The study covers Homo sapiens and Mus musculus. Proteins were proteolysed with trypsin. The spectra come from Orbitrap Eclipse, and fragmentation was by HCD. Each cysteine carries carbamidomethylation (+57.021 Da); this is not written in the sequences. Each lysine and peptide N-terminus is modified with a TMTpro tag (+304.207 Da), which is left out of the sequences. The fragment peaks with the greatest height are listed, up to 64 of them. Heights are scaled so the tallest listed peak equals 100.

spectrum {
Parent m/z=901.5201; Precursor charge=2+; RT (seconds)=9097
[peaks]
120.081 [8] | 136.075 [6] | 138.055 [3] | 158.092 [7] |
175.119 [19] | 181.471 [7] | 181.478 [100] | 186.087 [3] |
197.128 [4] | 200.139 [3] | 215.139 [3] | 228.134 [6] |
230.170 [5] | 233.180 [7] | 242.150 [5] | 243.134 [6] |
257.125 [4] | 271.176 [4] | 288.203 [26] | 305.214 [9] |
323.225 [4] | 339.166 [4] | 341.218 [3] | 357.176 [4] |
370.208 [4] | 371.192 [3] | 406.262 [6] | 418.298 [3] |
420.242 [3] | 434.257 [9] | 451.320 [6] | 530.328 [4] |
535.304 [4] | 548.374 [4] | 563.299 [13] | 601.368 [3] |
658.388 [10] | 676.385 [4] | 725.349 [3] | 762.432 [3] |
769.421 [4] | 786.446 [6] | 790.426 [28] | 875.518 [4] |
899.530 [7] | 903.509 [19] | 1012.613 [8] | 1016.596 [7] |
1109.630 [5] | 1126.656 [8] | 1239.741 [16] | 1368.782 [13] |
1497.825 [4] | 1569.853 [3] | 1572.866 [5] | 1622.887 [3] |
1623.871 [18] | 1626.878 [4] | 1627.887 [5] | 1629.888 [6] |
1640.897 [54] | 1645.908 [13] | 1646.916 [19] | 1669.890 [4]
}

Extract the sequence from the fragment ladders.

Precursor m/z 901.5201, charge 2+, neutral mass 1801.026 Da.

y ladder from the C-terminus, baseline water + proton = 19.018:
y1 175.119: +156.101 = R
y2 288.203: +113.084 = L/I
y4 530.328: +242.125 = a gap that could be E + L/I
y5 601.368: +71.040 = A
y6 658.388: +57.020 = G
y7 786.446: +128.058 = Q
y8 899.530: +113.084 = L/I
y9 1012.613: +113.083 = L/I
y10 1126.656: +114.043 = N
y11 1239.741: +113.085 = L/I
y12 1368.782: +129.041 = E
The whole peptide (MH+) lies 433.25 above the last y ion, matching E with the terminal +304.21

b series, N-terminal residue first, counted from a proton (1.007):
b1 434.257: +433.250 = E with the terminal +304.21
b2 563.299: +129.042 = E
b3 676.385: +113.086 = L/I
b4 790.426: +114.041 = N
b5 903.509: +113.083 = L/I
b6 1016.596: +113.087 = L/I

Result: EELNLLQGA(242.125 Da)LR, incomplete where a mass is shown. Each L may be isoleucine.

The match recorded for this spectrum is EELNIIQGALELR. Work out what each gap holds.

Gap 242.125 -> LE (242.127)
Whole peptide: calculated 1801.027 Da, measured 1801.026.

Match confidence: 0.99
What each peak is: 790.426 -> b4, 288.203 -> y2, 903.509 -> b5, 175.119 -> y1, 1239.741 -> y11, 563.299 -> b2, 1368.782 -> y12, 658.388 -> y6, 434.257 -> b1, 305.214 -> whole tag, 1012.613 -> y9, 1126.656 -> y10, 899.530 -> y8, 1016.596 -> b6, 158.092 -> y1-NH3, 786.446 -> y7, 406.262 -> a1, 1109.630 -> y10-NH3, 242.150 -> GAL internal, 676.385 -> b3, 339.166 -> ELN-H2O internal, 271.176 -> y2-NH3, 535.304 -> a2, 875.518 -> a5, 357.176 -> ELN internal, 370.208 -> IQGA internal, 257.125 -> QGA internal, 530.328 -> y4, 769.421 -> y7-NH3, 601.368 -> y5, 341.218 -> LNI internal, 762.432 -> a4, 371.192 -> GALE internal